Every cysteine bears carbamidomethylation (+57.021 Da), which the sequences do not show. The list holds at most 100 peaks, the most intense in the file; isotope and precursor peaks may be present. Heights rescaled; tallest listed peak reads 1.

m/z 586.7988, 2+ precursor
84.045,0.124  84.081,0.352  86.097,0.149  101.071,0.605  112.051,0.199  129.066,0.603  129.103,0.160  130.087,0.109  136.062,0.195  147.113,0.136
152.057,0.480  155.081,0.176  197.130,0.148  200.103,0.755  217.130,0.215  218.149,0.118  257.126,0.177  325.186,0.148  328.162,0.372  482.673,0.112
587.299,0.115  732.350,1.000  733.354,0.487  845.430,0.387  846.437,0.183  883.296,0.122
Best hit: AGAQLGAEEQAK, 0.99
Chemical formula: C48H81N15O19 | Theoretical neutral mass: 1171.5833 Da | Error: -0.2 ppm | Explained intensity: 75% | Bonds covered: 6 of 11 | Protein: Uncharacterized protein (PANT1444_LOCUS19509, A0A7S0I1X1) | Protein positions: 5-16 | Taxon: Phaeocystis antarctica | Measured neutral mass: 1171.583 Da | Order not fixed by the main ion series: A1-G2, G6-Q10
Fragment assignments: {"84.05": "imm E-H2O", "84.08": "imm K-NH3", "86.10": "imm L/I", "101.07": "a2", "129.07": "b2", "129.10": "y1-H2O", "130.09": "y1-NH3", "147.11": "y1", "200.10": "b3", "218.15": "y2", "257.13": "internal GAQ", "328.16": "b4", "732.35": "y7", "733.35": "y7 isotope", "845.43": "y8", "846.44": "y8 isotope"}

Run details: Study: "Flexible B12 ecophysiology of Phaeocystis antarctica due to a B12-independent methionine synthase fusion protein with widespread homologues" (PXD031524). The specimen is from Phaeocystis antarctica. The study examines how the Antarctic haptophyte Phaeocystis antarctica responds to a matrix of iron and vitamin B12 conditions, testing whether it requires B12. Cultures were analysed by label-free shotgun proteomics with proteogenomics, which detected a B12-independent methionine synthase fusion protein (MetE-fusion). Digested with trypsin. MS used: Q Exactive.